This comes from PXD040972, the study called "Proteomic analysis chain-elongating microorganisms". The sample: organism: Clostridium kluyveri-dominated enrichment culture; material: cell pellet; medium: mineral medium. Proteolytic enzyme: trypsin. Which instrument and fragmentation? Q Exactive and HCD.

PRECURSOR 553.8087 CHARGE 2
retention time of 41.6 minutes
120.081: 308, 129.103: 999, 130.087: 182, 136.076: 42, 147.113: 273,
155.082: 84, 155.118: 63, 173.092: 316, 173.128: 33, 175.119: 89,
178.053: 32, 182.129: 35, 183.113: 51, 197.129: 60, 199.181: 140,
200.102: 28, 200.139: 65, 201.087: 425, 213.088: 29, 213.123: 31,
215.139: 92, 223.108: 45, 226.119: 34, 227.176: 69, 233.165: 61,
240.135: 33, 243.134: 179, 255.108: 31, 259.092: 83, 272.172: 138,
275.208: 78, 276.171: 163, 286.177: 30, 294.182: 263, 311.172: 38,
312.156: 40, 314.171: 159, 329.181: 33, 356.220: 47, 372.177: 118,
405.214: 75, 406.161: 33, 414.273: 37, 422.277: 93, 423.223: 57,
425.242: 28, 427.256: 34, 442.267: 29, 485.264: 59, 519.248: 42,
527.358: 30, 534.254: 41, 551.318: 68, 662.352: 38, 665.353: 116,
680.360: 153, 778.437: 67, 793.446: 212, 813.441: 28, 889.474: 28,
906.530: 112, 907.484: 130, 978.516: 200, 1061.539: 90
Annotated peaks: {"147.113": "y1 +K", "294.182": "y2 +F", "423.223": "y3 +E", "665.353": "y5 +IE", "778.437": "y6 +I", "907.484": "y7 +E", "978.516": "y8 +A", "200.139": "b2 +KA", "329.181": "b3 +E", "442.267": "b4 +I", "813.441": "b7 +IEE", "129.103": "y1-H2O", "130.087": "y1-NH3", "276.171": "y2-H2O", "405.214": "y3-H2O", "534.254": "y4-H2O", "889.474": "y7-H2O", "182.129": "b2-H2O", "183.113": "b2-NH3", "311.172": "b3-H2O", "312.156": "b3-NH3", "425.242": "b4-NH3", "213.123": "b4-NH3 2+", "414.273": "a4", "314.171": "int. AEI", "356.220": "int. EII", "372.177": "int. IEE", "406.161": "int. EEF", "427.256": "int. AEII", "485.264": "int. EIIE", "519.248": "int. IEEF", "120.081": "immonium F"}
First choice: KAEIIEEFK
Confidence in the match: firm, 99%
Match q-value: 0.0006